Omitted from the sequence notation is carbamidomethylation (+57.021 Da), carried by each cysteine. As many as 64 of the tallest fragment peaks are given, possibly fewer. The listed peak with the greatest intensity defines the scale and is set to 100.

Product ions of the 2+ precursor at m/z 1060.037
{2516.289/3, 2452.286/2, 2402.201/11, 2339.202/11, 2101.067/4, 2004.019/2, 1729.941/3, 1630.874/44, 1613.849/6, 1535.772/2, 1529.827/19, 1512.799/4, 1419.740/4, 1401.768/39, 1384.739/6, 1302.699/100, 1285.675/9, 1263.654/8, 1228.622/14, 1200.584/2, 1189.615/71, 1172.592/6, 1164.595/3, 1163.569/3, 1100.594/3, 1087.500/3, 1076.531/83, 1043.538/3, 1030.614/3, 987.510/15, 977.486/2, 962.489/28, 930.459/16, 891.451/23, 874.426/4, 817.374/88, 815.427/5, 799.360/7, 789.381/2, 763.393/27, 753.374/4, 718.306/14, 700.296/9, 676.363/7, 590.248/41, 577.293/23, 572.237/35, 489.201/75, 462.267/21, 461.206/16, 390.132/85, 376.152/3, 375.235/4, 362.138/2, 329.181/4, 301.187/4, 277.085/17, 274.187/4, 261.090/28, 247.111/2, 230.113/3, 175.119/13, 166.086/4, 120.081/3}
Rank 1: [Acetyl]-AM[Oxidation]EVTQVLLNAQSVDSTVR
Posterior probability: 99%
Mods: acetylation on the N-terminus and oxidation on M2
Chemical formula: C88H151N25O33S
Intensity explained: 91%
Bonds covered: 17 of 18
Residues whose order the peaks leave open: A1-M2
Annotation: {"175.119": "y1", "230.113": "internal-TQ", "261.090": "b2", "274.187": "y2", "277.085": "internal-M[Oxidation]E", "329.181": "internal-VTQ", "362.138": "a3", "375.235": "y3", "376.152": "internal-M[Oxidation]EV", "390.132": "b3", "461.206": "a4", "462.267": "y4", "489.201": "b4", "572.237": "b5-H2O", "577.293": "y5", "590.248": "b5", "676.363": "y6", "700.296": "b6-H2O", "718.306": "b6", "753.374": "b7-CH4SO", "763.393": "y7", "789.381": "a7", "799.360": "b7-H2O", "817.374": "b7", "874.426": "y8-NH3", "891.451": "y8", "930.459": "b8", "962.489": "y9", "1043.538": "b9", "1076.531": "y10", "1172.592": "y11-NH3", "1189.615": "y11", "1228.622": "b11", "1285.675": "y12-NH3", "1302.699": "y12", "1384.739": "y13-NH3", "1401.768": "y13", "1512.799": "y14-NH3", "1529.827": "y14", "1613.849": "y15-NH3", "1630.874": "y15", "1729.941": "y16"}

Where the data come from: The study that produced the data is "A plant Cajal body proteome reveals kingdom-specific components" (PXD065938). The sample was sourced from Nicotiana benthamiana. Sample details: material: leaf nuclear fractions and isolated Cajal bodies; extract: fluorescence-activated sorted nuclei and particles, crosslink reversed; method: label-free, Orbitrap Exploris 480, top20 HCD; pooled peak list. Cleaved with trypsin. These are deconvoluted peaks, so an ion of higher charge, the precursor included, can appear at its 1+ m/z.